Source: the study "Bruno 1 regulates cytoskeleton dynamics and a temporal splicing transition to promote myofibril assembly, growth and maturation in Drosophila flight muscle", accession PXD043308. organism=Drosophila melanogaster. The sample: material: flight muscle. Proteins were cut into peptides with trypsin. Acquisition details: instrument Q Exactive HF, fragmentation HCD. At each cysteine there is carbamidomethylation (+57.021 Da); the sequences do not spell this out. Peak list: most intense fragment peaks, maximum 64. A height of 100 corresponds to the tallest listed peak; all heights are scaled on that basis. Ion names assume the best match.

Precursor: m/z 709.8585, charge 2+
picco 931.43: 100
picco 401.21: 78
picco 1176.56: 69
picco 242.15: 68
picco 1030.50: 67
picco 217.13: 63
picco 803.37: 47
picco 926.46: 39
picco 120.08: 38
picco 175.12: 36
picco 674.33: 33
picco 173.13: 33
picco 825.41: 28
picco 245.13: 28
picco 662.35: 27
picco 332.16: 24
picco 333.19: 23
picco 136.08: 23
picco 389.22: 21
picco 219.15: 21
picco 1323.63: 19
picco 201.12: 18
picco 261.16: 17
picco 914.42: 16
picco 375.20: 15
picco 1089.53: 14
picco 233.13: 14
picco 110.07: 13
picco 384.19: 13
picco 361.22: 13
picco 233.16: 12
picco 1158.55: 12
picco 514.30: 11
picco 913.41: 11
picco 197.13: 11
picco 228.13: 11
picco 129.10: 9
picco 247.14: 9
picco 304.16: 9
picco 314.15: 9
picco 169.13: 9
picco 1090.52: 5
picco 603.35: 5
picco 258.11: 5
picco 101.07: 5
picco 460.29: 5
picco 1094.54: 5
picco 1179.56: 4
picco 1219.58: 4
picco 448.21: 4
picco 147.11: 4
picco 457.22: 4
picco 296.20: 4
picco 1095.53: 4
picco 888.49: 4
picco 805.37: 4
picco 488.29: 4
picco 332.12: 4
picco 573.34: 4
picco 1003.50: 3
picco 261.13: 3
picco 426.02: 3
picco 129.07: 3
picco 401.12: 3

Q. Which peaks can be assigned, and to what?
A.
175.12  y1+ +R
304.16  y2+ +E
401.21  y3+ +P
514.30  y4+ +I
674.33  y5+ +C
803.37  y6+ +E
931.43  y7+ +Q
1030.50  y8+ +V
129.07  b2+ +GA
242.15  b3+ +I
389.22  b4+ +F
488.29  b5+ +V
384.19  y3-NH3+
913.41  y7-H2O+
457.22  y7-H2O++
101.07  a2+
361.22  a4+
460.29  a5+
219.15  internal-FV-CO
228.13  internal-VQ
233.16  internal-IF-CO
247.14  internal-FV
258.11  internal-QE
261.16  internal-IF
375.20  internal-FVQ
120.08  imm F

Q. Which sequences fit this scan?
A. GAIFVQECIPER [almost certain]

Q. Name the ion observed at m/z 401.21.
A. m/z: 401.21 | Ion: y3+ | Description: the last 3 residues (PER), charge 1+

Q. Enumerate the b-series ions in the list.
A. b2, b3, b4 and b5.

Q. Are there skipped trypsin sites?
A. Zero missed sites.